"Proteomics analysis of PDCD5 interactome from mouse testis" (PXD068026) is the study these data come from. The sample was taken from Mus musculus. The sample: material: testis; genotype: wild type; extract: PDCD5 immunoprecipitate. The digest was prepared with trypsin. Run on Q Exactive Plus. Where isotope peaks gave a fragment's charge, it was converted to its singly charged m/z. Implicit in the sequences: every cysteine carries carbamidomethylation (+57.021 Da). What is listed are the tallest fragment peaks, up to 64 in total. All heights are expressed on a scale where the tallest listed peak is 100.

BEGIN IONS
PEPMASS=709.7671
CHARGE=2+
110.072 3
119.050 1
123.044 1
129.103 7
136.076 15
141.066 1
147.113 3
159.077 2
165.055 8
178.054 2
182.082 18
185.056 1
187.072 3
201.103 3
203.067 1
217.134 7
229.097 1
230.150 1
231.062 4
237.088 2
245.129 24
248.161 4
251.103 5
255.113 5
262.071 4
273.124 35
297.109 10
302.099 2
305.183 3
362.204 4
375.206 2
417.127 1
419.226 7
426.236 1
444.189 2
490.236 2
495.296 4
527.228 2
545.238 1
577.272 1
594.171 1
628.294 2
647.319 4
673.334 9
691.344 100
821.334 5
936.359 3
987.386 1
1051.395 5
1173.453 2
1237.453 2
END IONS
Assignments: 136.076 [immonium Y] | 182.082 [y1] | 297.109 [y2] | 375.206 [b3] | 426.236 [b4-CH4SO] | 490.236 [b4] | 577.272 [b5] | 628.294 [b6-CH4SO] | 821.334 [b7] | 936.359 [b8] | 1051.395 [b9] | 1173.453 [b11-CH4SO] | 1237.453 [b11]
Rank 1: KVM(ox)DSDEDDADY (confident)
PTMs: oxidation on M3 | Elemental formula: C56H83N13O28S | Explained intensity: 20% | Protein: Programmed cell death protein 5 (Pdcd5, P56812) | Protein's organism: Mus musculus | Order not shown by the fragments: K1-M3, D6-E7